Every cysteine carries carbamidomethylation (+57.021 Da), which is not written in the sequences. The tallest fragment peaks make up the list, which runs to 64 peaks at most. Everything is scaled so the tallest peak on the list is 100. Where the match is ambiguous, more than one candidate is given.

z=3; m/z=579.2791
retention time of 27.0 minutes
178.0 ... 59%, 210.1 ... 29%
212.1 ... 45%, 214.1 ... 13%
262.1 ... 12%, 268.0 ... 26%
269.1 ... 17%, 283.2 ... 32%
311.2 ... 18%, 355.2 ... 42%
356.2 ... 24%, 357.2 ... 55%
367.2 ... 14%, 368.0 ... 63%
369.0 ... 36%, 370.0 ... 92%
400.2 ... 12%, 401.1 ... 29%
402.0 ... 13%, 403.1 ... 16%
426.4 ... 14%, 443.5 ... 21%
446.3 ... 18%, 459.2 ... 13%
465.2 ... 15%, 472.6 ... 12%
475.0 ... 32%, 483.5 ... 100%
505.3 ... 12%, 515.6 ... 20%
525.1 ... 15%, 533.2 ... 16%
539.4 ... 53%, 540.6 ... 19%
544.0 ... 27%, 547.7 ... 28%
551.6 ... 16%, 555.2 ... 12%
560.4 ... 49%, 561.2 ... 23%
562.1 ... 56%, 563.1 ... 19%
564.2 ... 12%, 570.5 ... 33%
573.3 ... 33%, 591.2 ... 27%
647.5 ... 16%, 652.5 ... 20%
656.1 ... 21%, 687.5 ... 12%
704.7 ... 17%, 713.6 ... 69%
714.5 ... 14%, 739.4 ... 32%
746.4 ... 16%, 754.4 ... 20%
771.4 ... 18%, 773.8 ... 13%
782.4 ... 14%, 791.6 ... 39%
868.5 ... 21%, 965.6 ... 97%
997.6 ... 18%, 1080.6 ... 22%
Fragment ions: y5 (539.4) | y6 +L (652.5) | y7 +S (739.4) | y9 +PE (965.6) | y9++ (483.5) | y10 +D (1080.6) | y13++ +DET (713.6) | y15++ +GV (791.6) | y16+++ +P (560.4) | b3 +GPG (212.1) | b4 +V (311.2) | b6 +DE (555.2) | b8 +TD (771.4) | b10 +PE (997.6) | y4-NH3 (465.2) | b14-H2O++ (687.5) | y12++ or b7 (656.1) | y8 or b9 (868.5) | precursor-H2O+++ (573.3) | y5 isotope (540.6)
Candidate sequences: {"GPGVDETDPESLGHAVR": "99%"}
Calculated monoisotopic mass: 1734.8173 Da
Matched intensity: 39%
Bond coverage: 10 of 16
Neutral mass: 1734.815 Da
Residues the ladder does not order: D5-E6, P9-E10, G13-R17

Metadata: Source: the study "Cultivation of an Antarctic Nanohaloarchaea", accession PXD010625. Conditions of this sample: run type: fraction series; organism: Candidatus Nanohaloarchaeum antarcticus with Halorubrum lacusprofundi (enrichment co-culture); material: cells (whole cell protein extract); extract: SDS-PAGE gel slice, in-gel trypsin digest; fraction: gel slice above 315 kDa. Enzyme: trypsin. Data acquired on Orbitrap Fusion Lumos. Low-resolution MS/MS; allow 0.5 m/z on fragment masses.